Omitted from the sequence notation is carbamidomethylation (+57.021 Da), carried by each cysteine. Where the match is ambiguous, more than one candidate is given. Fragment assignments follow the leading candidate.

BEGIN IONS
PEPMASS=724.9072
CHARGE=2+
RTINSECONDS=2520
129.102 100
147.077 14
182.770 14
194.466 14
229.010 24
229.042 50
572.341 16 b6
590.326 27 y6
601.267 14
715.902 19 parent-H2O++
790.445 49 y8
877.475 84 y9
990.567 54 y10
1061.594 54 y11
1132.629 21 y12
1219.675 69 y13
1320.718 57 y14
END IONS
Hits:
  KTSAALSTVGSAISR [very strong]
Theoretical neutral mass: 1447.7995 Da; Matched intensity: 66%; Backbone bonds with an ion: 8 of 14; Protein: Tumor protein D54 (TPD52L2, O43399); Species: Homo sapiens; Measured neutral mass: 1447.800 Da

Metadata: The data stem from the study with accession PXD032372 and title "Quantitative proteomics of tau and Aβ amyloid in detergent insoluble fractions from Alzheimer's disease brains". The sample originates from Homo sapiens. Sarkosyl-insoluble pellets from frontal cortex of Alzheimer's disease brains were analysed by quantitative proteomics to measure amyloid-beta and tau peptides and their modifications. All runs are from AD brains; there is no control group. Digestion enzyme: Lys-N. For these measurements the instrument was Orbitrap Eclipse and fragmentation was done by HCD.